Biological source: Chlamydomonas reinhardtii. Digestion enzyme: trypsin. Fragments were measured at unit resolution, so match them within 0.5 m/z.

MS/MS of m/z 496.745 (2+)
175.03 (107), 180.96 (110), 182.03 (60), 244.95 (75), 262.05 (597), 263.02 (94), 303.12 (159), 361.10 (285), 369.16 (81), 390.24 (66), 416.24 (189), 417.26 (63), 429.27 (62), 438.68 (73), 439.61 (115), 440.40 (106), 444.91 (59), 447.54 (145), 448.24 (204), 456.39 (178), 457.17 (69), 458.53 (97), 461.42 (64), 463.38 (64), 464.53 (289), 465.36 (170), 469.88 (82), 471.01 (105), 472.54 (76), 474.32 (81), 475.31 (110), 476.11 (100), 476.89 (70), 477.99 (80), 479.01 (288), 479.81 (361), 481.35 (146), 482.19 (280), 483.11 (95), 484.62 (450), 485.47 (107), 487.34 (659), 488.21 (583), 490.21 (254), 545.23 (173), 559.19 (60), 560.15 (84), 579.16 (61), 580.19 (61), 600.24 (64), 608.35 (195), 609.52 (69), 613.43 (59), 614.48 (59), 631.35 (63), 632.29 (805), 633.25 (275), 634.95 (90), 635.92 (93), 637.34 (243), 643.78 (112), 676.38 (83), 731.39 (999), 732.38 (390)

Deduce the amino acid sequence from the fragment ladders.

At charge 2+, a precursor m/z of 496.745 gives a neutral mass of 991.475 Da.

The y-ion series, read from the C-terminus, with a start of 19.018 (water plus a proton):
y1 175.03: +156.01 = R
y2 303.12: +128.09 = K/Q
y3 416.24: +113.12 = L/I
y4 545.23: +128.99 = E
y5 632.29: +87.06 = S
y6 731.39: +99.10 = V
Going from the last y ion to the whole peptide (MH+): 261.09 = a gap that may be C(+57.02) + T, or F + N, or M(+15.99) + N (this step gives no order)

The b series goes from the N-terminus, and its starting value is a proton (1.007):
b2 262.05: +261.04 = a gap that may be C(+57.02) + T, or F + N, or M(+15.99) + N (this step gives no order)
b3 361.10: +99.05 = V
b4 448.24: +87.14 = S

These steps get as far as <261.04>VSEL(K/Q)R, leaving the gaps open. I and L are not distinguished.

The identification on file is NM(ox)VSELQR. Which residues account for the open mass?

NM(ox) accounts for the 261.04 gap (calc. 261.078).
The peptide's calculated mass is 991.476 Da.

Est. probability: 99%
Fragment matches: [(175.03, "y1"), (244.95, "b2-NH3"), (262.05, "b2"), (303.12, "y2"), (361.10, "b3"), (416.24, "y3"), (417.26, "y3 M+1"), (448.24, "b4"), (487.34, "prec-H2O 2+"), (545.23, "y4"), (559.19, "b5-H2O"), (560.15, "b5-NH3"), (632.29, "y5"), (633.25, "y5 M+1"), (731.39, "y6"), (732.38, "y6 M+1")]